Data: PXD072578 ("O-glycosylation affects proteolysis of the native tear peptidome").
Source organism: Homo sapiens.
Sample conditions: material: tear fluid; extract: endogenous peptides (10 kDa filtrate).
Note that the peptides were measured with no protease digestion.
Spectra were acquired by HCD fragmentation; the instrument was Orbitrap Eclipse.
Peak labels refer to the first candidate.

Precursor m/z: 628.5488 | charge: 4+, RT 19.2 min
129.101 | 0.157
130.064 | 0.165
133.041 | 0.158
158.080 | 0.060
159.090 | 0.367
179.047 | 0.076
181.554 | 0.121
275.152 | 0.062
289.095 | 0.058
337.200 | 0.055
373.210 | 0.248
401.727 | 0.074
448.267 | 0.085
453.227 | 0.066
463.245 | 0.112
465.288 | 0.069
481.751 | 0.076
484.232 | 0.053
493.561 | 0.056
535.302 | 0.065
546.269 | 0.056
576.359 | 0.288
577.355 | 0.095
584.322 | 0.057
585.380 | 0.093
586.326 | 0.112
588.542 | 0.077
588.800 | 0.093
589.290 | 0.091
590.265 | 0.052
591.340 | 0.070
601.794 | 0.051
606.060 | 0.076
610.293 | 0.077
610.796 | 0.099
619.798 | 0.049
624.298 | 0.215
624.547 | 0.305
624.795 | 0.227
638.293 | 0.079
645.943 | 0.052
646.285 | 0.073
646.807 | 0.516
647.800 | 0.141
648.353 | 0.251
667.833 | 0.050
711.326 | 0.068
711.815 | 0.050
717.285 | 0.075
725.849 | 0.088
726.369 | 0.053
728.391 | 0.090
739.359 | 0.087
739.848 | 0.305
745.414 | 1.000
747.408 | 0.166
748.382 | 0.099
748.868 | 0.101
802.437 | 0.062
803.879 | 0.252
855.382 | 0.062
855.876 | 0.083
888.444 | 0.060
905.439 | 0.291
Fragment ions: {"imm. C(cam)": 133.041, "imm. W": 159.090, "y1+": 179.047, "internal-C[Carbamidomethyl]Q": 289.095, "y6++": 373.210, "b6++": 401.727, "b3+": 448.267, "y7++": 453.227, "y3+": 463.245, "b7++": 481.751, "b11+++": 493.561, "b4+": 576.359, "b9++": 589.290, "y4+": 591.340, "y9++": 610.293, "y9++ isotope": 610.796, "precursor-NH3++++": 624.298, "precursor-NH3++++ isotope": 624.547, "precursor-NH3++++ 2nd isotope": 624.795, "b10-NH3++": 638.293, "y15+++": 645.943, "b10++": 646.807, "y5+": 648.353, "y11++": 711.326, "y6-NH3+": 728.391, "b11++": 739.848, "y6+": 745.414, "b12++": 803.879, "y13++": 855.382, "y13++ isotope": 855.876, "y7+": 905.439}
Peptide candidates:
1. RYKKPEC[Carbamidomethyl]QSDWQC[Carbamidomethyl]PGKKRC[Carbamidomethyl], probability 99%
Chemical formula: C105H167N35O31S3 | Calculated mass: 2510.1729 Da | Precursor mass error: -2.7 ppm | Intensity explained: 68% | Bonds covered: 14 of 18 | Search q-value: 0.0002 | Taxon: Homo sapiens | Measured neutral mass: 2510.166 Da | Stretches of unproven order: R1-K3, P5-E6, K17-R18